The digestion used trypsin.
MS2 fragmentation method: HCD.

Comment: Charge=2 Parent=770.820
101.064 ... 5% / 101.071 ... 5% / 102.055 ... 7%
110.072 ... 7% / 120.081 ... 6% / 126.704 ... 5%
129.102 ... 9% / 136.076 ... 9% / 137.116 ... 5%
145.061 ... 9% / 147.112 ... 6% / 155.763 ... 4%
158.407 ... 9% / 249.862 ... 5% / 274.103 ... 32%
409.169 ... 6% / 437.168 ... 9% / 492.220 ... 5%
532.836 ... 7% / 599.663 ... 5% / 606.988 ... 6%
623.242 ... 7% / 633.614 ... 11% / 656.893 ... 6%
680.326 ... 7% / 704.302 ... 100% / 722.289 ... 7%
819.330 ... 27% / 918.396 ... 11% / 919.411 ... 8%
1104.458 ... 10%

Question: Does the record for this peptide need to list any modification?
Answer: Yes, this peptide has deamidation on N9 and carbamidomethylation on C12.

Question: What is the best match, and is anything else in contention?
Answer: SGEYWVDPN[Deamidated]QGC[Carbamidomethyl]K
Chance of being right: 90%
Other possibilities: SGEYWVDPNQ[Deamidated]GC[Carbamidomethyl]K (prob. 5%)
Same sequence; the site is what is uncertain.

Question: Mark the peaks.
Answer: 704.30 -> y6; 274.10 -> b3; 819.33 -> y7; 918.40 -> y8; 1104.46 -> y9; 145.06 -> b2; 129.10 -> y1-H2O; 136.08 -> imm. Y; 437.17 -> b4; 102.06 -> imm. E; 623.24 -> b5; 147.11 -> y1; 409.17 -> a4; 492.22 -> y4; 101.07 -> imm. Q

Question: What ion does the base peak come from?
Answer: That peak, m/z 704.302, is y6: the last 6 residues (PNQGCK), charge 1+.

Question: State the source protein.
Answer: Collagen alpha-1(III) chain (COL3A1, P02461), residues 1274 to 1286.

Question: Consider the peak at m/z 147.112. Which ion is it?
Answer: Peak m/z 147.112 -> y1: the last residue (K), charge 1+.